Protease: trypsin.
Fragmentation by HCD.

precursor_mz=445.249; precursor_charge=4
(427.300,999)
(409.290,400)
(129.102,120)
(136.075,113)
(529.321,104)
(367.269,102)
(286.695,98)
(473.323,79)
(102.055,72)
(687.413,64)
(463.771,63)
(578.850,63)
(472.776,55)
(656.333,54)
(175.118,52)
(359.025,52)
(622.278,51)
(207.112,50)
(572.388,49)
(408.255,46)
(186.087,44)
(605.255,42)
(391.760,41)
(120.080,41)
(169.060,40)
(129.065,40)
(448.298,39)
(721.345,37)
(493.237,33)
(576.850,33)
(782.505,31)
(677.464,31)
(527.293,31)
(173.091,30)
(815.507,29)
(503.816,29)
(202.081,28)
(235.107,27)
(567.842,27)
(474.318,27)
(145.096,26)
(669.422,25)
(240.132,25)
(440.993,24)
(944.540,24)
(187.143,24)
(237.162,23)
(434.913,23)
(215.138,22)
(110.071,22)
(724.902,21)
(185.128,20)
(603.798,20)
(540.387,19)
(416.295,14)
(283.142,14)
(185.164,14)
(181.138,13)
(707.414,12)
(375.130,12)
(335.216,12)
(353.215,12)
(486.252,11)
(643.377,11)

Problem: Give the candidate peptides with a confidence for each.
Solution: KSNYEVLEKDVGLKR, 99%

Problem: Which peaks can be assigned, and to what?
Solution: 102.06 is E immonium, 136.08 is Y immonium, 175.12 is y1, 237.16 is y4++, 286.70 is y5++, 353.22 is y9+++, 408.26 is y7++, 416.30 is y3, 440.99 is precursor-NH3++++, 463.77 is y8-H2O++, 472.78 is y8++, 473.32 is y4, 486.25 is internal-LEKD, 493.24 is b4, 529.32 is y9++, 572.39 is y5, 578.85 is y10++, 603.80 is b10++, 605.26 is b5-NH3, 622.28 is b5, 643.38 is y11++, 687.41 is y6, 721.35 is b6, 724.90 is y12++, 815.51 is y7, 944.54 is y8

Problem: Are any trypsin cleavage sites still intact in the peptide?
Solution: The count is 3, after K1, K9 and K14.